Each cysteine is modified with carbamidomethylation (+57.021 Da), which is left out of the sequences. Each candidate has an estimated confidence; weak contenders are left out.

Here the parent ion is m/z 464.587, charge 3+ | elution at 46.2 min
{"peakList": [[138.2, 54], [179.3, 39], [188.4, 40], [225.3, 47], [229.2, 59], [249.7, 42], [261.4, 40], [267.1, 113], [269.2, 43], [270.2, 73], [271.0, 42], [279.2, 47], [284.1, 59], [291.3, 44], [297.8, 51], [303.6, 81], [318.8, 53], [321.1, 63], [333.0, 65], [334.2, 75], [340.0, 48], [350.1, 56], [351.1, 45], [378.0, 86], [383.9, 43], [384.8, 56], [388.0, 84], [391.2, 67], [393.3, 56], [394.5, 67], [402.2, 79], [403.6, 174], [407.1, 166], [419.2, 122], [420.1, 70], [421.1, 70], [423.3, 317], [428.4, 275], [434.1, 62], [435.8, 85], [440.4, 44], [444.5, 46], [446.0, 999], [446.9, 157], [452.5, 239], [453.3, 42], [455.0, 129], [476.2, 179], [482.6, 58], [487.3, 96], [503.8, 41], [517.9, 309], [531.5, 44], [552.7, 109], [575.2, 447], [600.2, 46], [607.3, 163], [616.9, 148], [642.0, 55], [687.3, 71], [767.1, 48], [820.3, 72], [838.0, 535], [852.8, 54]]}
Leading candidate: ELDDIAKALFEK
Confidence in the match: 0.99
Monoisotopic mass: 1390.7344 Da
Intensity explained: 24%
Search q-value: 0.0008
Source protein: Methionine aminopeptidase (map, A0A2T5IC76)
Location: 38-49
Organism: Trichococcus patagoniensis
What each peak is:
393.3: b7++
403.6: y7++
423.3: y3
455.0: b4-H2O
476.2: b9-H2O++
517.9: y9++
575.2: y10++
607.3: y5

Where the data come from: Species: Trichococcus patagoniensis. Recorded for this sample: strain: DSM 18806T; material: cells; treatment: growth at 30 °C; extract: French press lysate, in-gel tryptic digest; fraction: gel slice b. Enzyme: trypsin. Instrument and fragmentation method: LTQ Orbitrap, CID. Fragment m/z values are accurate only to about 0.5.